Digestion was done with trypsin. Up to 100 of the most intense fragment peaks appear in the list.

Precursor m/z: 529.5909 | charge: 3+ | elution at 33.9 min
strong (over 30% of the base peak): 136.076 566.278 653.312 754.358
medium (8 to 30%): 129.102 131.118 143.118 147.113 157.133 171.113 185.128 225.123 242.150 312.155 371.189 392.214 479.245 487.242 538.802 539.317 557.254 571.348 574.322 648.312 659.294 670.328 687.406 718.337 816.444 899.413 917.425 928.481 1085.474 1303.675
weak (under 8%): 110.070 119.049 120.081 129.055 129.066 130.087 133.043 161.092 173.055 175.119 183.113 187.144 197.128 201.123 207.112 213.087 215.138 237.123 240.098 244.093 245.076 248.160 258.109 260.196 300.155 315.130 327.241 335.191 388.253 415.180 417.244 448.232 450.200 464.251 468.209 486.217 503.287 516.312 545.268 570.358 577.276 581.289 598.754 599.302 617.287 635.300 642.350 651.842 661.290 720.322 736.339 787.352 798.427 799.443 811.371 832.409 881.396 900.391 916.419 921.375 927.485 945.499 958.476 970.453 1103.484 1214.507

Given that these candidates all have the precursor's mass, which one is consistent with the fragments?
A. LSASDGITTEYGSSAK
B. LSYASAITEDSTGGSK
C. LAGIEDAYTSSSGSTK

C (LAGIEDAYTSSSGSTK). Matched b and y ions: 4 for A, 4 for B and 13 for C.

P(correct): 99%
Ion assignments:
mz,ion
136.076,imm Y
653.312,y7
754.358,y8
566.278,y6
242.150,b3
157.133,a2
185.128,b2
129.102,y1-H2O
479.245,y5
143.118,internal GI-CO
147.113,y1
899.413,y9-H2O
917.425,y9
371.189,internal AGIE
392.214,y4
171.113,internal GI
1085.474,y11-H2O
130.087,y1-NH3
486.217,y10-NH3(2+)
248.160,y2
635.300,y7-H2O
970.453,y10-H2O
300.155,internal GIE
599.302,b6
335.191,y3
736.339,y8-H2O
415.180,internal GIED
1214.507,y12-H2O
129.066,internal AG
581.289,b6-H2O
900.391,y9-NH3
245.076,internal ED
1103.484,y11